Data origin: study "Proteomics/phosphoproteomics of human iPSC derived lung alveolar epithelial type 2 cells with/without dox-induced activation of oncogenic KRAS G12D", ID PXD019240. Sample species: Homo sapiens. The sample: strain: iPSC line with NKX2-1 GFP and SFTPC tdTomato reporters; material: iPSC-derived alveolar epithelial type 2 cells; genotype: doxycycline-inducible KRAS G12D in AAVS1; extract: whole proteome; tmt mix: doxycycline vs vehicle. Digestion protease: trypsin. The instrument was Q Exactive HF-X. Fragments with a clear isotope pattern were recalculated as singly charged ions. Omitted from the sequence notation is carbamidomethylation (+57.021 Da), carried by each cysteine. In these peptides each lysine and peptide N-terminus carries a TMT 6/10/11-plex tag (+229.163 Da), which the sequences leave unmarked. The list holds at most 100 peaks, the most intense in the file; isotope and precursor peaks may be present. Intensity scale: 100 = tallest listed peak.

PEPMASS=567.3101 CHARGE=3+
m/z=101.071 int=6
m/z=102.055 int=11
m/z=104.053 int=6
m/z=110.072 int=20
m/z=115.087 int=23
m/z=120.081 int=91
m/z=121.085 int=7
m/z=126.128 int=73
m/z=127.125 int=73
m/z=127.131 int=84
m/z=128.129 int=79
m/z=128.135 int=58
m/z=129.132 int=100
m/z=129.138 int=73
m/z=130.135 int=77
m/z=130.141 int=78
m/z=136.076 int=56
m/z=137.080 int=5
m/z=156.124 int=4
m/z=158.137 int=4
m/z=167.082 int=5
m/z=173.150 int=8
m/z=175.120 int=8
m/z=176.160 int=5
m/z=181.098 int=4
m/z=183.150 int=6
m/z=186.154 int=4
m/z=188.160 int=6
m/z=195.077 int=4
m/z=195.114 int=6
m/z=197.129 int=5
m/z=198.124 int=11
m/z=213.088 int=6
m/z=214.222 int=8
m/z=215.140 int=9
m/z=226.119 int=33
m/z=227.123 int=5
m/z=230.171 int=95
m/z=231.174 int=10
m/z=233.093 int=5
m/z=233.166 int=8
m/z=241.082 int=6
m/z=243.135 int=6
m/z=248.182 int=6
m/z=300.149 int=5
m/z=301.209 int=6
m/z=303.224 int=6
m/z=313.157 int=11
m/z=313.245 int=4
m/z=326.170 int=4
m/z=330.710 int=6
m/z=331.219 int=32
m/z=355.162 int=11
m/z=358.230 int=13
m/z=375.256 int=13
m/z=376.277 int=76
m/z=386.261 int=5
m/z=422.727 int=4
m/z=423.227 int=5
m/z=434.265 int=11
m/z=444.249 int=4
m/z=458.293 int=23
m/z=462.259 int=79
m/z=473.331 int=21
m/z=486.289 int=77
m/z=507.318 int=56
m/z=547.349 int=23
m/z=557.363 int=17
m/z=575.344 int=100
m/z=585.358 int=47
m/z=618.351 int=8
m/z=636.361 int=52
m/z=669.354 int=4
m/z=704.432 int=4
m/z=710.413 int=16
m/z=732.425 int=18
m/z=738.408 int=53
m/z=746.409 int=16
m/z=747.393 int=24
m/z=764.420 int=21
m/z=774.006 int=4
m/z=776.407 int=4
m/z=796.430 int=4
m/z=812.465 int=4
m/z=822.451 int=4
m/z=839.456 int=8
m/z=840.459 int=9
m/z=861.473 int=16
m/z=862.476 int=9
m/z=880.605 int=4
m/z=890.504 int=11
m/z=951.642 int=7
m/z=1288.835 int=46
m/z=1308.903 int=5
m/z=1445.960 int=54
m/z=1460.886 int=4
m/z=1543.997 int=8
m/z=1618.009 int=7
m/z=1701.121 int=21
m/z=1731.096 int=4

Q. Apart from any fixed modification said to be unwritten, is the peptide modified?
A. No, none to report.

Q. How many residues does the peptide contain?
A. 10 residues.

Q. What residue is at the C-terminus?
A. K, lysine.

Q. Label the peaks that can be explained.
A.
| m/z | ion |
|---|---|
| 376.277 | y1 +K |
| 507.318 | y2 +M |
| 636.361 | y3 +E |
| 764.420 | y4 +Q |
| 861.473 | y5 +P |
| 331.219 | b1 +T |
| 462.259 | b2 +M |
| 575.344 | b3 +L |
| 738.408 | b4 +Y |
| 839.456 | b5 +T |
| 618.351 | y3-H2O |
| 746.409 | y4-H2O |
| 747.393 | y4-NH3 |
| 422.727 | y5-NH3++ |
| 444.249 | b2-H2O |
| 303.224 | a1 |
| 434.265 | a2 |
| 547.349 | a3 |
| 710.413 | a4 |
| 198.124 | internal PQ-CO |
| 226.119 | internal PQ |
| 355.162 | internal PQE |
| 101.071 | Q immonium |
| 102.055 | E immonium |
| 104.053 | M immonium |
| 136.076 | Y immonium |
| 230.171 | whole tag |
| 126.128 | tag reporter |
| 127.125 | tag reporter |
| 127.131 | tag reporter |
| 128.129 | tag reporter |
| 128.135 | tag reporter |
| 129.132 | tag reporter |
| 129.138 | tag reporter |
| 130.135 | tag reporter |
| 130.141 | tag reporter |
| 137.080 | Y immonium isotope |
| 227.123 | internal PQ isotope |
| 231.174 | whole tag isotope |
| 862.476 | y5 isotope |

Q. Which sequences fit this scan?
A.
- TMLYTPQEMK: almost certain

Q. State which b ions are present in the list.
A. b1, b2, b3, b4 and b5.

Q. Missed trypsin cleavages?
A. None.

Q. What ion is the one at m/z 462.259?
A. What appears at m/z 462.259 is b2, namely the first 2 residues (TM), charge 1+.

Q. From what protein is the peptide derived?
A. RuvB-like 1 (RUVBL1, Q9Y265), residues 363 to 372.